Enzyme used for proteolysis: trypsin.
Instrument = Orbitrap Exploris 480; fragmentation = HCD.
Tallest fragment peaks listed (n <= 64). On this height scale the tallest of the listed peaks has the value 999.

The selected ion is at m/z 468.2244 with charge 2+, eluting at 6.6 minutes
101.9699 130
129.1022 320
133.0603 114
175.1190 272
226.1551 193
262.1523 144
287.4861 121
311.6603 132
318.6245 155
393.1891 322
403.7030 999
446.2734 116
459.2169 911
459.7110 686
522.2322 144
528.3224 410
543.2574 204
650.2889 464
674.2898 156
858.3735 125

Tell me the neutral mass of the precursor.
The m/z less the proton mass (1.00728), all multiplied by 2, is 934.434 Da.

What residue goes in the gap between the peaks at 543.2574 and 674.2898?
gap=131.0324; residue=methionine (M); residue mass=131.0405

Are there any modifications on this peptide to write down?
None to report.

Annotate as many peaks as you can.
175.1190 [y1 +R], 262.1523 [y2 +S], 393.1891 [y3 +M], 522.2322 [y4 +E], 650.2889 [y5 +Q], 403.7030 [y6++ +R], 543.2574 [b4], 674.2898 [b5 +M], 459.2169 [parent-H2O++], 459.7110 [parent-NH3++]

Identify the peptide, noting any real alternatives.
ERQEMSR
Estimated confidence: 0.99
Runners-up: none close